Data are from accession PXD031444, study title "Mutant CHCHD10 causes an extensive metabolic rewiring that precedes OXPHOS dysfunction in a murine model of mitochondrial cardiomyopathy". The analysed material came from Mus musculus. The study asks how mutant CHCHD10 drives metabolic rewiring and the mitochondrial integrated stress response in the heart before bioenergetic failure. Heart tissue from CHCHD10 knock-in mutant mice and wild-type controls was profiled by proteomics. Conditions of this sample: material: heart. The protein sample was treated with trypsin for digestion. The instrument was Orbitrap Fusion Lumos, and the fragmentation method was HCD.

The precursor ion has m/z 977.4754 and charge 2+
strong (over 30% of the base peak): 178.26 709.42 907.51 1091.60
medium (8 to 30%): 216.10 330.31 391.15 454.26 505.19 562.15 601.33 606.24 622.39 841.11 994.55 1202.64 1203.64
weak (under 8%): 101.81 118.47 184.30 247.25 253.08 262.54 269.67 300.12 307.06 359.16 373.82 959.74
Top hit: SQSSDTEQPSPTSGGGK[TMTpro]
Posterior probability: 99%
Modified residues: a TMTpro tag on K17
Precursor error: +5.9 ppm
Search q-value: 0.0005
Protein match: Eukaryotic translation initiation factor 4B (Eif4b, Q8BGD9)
Location: 495-511
Species: Mus musculus
Order not fixed by the main ion series: S1-Q2, S3-D5, E7-Q8, P11-T12, G14-K17
Fragment assignments: 622.39 y4, 709.42 y5, 907.51 y7, 994.55 y8, 1091.60 y9, 216.10 b2, 505.19 b5, 606.24 b6, 1202.64 y10-NH3, 601.33 y10-H2O^2+, 359.16 int. TEQ, 391.15 int. SSDT, 1203.64 y10-NH3 M+1